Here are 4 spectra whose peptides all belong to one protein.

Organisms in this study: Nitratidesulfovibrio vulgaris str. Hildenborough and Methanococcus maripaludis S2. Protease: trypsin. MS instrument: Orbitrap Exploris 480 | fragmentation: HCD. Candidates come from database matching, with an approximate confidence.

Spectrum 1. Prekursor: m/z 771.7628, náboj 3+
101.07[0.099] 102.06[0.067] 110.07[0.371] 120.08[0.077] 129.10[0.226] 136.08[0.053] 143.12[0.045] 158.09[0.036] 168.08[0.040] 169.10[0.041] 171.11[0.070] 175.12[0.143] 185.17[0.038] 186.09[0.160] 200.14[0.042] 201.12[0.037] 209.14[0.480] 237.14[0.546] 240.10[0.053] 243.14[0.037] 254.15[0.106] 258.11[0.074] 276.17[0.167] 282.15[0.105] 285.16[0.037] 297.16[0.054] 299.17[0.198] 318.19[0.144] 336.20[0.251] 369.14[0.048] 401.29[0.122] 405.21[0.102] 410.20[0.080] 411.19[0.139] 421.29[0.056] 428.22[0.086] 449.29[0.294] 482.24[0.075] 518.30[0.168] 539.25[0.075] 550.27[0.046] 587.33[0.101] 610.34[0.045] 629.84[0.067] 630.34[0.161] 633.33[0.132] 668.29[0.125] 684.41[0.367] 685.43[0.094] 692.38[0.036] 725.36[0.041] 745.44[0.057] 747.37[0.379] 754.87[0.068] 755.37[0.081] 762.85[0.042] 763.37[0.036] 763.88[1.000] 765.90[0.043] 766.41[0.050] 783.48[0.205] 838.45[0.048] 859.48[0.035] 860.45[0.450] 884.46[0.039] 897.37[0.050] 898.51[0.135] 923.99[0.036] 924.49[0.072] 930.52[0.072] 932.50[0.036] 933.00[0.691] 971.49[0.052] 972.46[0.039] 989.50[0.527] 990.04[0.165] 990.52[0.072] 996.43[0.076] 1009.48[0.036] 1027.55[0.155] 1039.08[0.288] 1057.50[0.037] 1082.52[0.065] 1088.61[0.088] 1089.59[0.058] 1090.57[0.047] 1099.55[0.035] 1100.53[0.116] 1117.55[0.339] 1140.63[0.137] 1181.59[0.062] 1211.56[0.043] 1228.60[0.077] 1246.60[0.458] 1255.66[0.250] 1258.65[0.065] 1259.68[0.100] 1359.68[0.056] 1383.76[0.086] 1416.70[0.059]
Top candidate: HVVIPAQNAKDLEDVPADLLR, probability 99%
Annotation: {"101.07": "imm Q", "102.06": "imm E", "110.07": "imm H", "158.09": "y1-NH3", "175.12": "y1", "209.14": "a2", "237.14": "b2", "297.16": "internal PAQ", "318.19": "b3-H2O", "336.20": "b3", "401.29": "y3", "421.29": "a4", "449.29": "b4", "482.24": "internal PAQNA", "587.33": "b11(2+)", "610.34": "internal PAQNAK", "684.41": "y6", "692.38": "y12(2+)", "745.44": "b7", "765.90": "b14(2+)", "783.48": "y7", "859.48": "b8", "923.99": "y17-H2O(2+)", "924.49": "y17-NH3(2+)", "930.52": "b9", "933.00": "y17(2+)", "1027.55": "y9", "1039.08": "y19(2+)", "1088.61": "y20(2+)", "1140.63": "y10", "1255.66": "y11", "1383.76": "y12"}

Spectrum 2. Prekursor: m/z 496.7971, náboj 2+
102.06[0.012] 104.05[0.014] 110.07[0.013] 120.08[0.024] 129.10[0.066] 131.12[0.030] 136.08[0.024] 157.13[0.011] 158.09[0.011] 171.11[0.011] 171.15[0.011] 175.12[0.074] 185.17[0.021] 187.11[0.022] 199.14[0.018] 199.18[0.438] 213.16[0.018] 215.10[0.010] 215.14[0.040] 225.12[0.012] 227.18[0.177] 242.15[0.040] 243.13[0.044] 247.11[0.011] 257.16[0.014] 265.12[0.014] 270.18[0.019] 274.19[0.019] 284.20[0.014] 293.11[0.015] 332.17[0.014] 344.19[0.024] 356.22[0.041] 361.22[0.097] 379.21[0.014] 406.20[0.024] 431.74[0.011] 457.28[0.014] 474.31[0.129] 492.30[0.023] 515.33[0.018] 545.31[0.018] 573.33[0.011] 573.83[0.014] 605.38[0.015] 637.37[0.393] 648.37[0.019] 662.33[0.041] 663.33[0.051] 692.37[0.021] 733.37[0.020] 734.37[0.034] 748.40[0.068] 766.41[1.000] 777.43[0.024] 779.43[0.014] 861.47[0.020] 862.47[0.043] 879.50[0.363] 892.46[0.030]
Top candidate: ILEYLSVR, probability 99%
Annotation: {"102.06": "imm E", "136.08": "imm Y", "158.09": "y1-NH3", "175.12": "y1", "187.11": "internal SV", "199.18": "a2", "227.18": "b2", "257.16": "y2-NH3", "265.12": "internal EY-CO", "274.19": "y2", "293.11": "internal EY", "344.19": "y3-NH3", "356.22": "b3", "361.22": "y3", "406.20": "internal LEY", "431.74": "y7-NH3(2+)", "457.28": "y4-NH3", "474.31": "y4", "637.37": "y5", "748.40": "y6-H2O", "766.41": "y6", "862.47": "y7-NH3", "879.50": "y7"}

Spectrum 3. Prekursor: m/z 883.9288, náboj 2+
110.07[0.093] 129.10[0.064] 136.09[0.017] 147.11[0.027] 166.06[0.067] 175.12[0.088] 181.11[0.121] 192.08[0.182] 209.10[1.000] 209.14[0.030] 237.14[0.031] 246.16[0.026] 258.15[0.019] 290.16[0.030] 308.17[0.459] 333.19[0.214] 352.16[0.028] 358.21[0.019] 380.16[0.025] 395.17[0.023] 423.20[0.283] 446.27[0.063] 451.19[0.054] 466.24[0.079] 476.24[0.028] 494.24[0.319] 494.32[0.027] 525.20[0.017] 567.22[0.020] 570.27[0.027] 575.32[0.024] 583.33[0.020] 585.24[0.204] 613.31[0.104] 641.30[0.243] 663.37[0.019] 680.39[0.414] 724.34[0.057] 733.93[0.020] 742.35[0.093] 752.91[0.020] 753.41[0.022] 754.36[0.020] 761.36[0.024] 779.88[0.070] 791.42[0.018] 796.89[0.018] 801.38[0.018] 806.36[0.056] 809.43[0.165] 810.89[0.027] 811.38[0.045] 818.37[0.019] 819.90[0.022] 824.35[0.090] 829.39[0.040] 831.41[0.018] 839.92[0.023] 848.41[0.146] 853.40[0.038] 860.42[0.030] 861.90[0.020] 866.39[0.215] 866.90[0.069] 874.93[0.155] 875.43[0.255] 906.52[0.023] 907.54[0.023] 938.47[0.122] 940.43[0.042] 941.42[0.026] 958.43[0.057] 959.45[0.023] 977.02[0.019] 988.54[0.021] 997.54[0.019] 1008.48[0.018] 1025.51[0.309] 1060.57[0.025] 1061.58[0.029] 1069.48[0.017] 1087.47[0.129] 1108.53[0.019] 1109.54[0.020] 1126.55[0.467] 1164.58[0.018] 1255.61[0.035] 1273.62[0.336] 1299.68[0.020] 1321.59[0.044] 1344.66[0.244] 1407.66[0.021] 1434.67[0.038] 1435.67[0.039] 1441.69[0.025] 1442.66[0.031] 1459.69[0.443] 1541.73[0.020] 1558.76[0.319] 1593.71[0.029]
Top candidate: AHVDAFTSEEPHISAR, probability 99%
Annotation: {"110.07": "imm H", "175.12": "y1", "181.11": "a2", "209.10": "b2", "209.14": "internal HV-CO", "237.14": "internal HV", "246.16": "y2", "290.16": "b3-H2O", "308.17": "b3", "333.19": "y3", "352.16": "internal HVD", "423.20": "b4", "446.27": "y4", "466.24": "a5", "494.24": "b5", "583.33": "y5", "641.30": "b6", "680.39": "y6", "724.34": "b7-H2O", "742.35": "b7", "761.36": "b14(2+)", "779.88": "y14(2+)", "791.42": "y7-H2O", "809.43": "y7", "811.38": "b8-H2O", "829.39": "b8", "848.41": "y15(2+)", "874.93": "p-H2O(2+)", "875.43": "p-H2O(2+) iso1", "938.47": "y8", "958.43": "b9", "1008.48": "y9-NH3", "1025.51": "y9", "1087.47": "b10", "1126.55": "y10", "1255.61": "y11-H2O", "1273.62": "y11", "1321.59": "b12", "1344.66": "y12", "1434.67": "b13", "1435.67": "b13 iso1", "1441.69": "y13-H2O", "1442.66": "y13-NH3", "1459.69": "y13", "1541.73": "y14-NH3", "1558.76": "y14"}

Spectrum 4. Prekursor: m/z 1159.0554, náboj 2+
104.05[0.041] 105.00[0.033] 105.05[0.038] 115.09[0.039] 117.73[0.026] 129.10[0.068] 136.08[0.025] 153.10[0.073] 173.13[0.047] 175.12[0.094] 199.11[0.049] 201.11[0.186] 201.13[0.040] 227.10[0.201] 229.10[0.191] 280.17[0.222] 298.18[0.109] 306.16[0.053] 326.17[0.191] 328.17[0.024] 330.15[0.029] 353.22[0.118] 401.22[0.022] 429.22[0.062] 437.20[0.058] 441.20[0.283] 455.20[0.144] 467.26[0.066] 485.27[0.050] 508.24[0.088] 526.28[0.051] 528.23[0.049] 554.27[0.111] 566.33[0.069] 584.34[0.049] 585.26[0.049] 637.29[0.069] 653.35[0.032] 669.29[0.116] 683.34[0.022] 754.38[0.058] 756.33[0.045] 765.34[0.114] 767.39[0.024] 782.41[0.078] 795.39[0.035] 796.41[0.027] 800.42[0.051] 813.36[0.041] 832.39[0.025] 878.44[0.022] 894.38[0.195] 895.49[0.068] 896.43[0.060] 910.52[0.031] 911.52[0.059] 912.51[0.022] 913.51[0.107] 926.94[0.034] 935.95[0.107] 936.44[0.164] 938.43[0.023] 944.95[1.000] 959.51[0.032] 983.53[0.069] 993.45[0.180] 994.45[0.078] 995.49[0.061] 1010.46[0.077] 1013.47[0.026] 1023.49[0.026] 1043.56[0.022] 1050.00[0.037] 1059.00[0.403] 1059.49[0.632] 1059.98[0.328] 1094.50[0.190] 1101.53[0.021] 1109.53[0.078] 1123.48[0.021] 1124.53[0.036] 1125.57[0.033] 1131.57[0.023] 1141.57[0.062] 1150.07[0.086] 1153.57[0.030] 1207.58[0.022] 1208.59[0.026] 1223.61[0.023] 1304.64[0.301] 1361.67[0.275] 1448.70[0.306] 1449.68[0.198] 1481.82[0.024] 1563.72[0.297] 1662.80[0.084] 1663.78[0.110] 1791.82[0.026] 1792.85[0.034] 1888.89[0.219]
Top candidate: VTPMPEVDSGPLTVEQEAMMR, probability 99%
Annotation: {"104.05": "imm M", "173.13": "a2", "175.12": "y1", "199.11": "internal TP", "201.11": "internal PM-CO", "201.13": "b2", "227.10": "internal PE", "229.10": "internal PM", "280.17": "b3-H2O", "298.18": "b3", "306.16": "y2", "326.17": "internal PEV", "330.15": "internal TPM", "401.22": "a4", "429.22": "b4", "437.20": "y3", "441.20": "internal PEVD", "455.20": "internal PMPE", "508.24": "y4", "526.28": "b5", "528.23": "internal PEVDS", "554.27": "internal PMPEV", "585.26": "internal PEVDSG", "637.29": "y5", "669.29": "internal PMPEVD", "754.38": "b7", "765.34": "y6", "894.38": "y7", "896.43": "y16(2+)", "935.95": "y17-H2O(2+)", "936.44": "y17-NH3(2+)", "938.43": "b9-H2O", "944.95": "y17(2+)", "993.45": "y8", "1010.46": "y18(2+)", "1013.47": "b10", "1050.00": "y19-H2O(2+)", "1059.00": "y19(2+)", "1094.50": "y9", "1109.53": "y20(2+)", "1150.07": "p-H2O(2+)", "1207.58": "y10", "1208.59": "y10 iso1", "1223.61": "b12", "1304.64": "y11", "1361.67": "y12", "1448.70": "y13", "1563.72": "y14", "1662.80": "y15", "1663.78": "b16-NH3", "1791.82": "y16", "1792.85": "b17-NH3", "1888.89": "y17"}

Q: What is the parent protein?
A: Lon protease (lon, A0A0H3A8D8, Nitratidesulfovibrio vulgaris).

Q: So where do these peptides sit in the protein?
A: AHVDAFTSEEPHISAR (178-193), VTPMPEVDSGPLTVEQEAMMR (194-214), ILEYLSVR (416-423), HVVIPAQNAKDLEDVPADLLR (815-835).

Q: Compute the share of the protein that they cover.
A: Sequence coverage: 66/856 residues, 8%.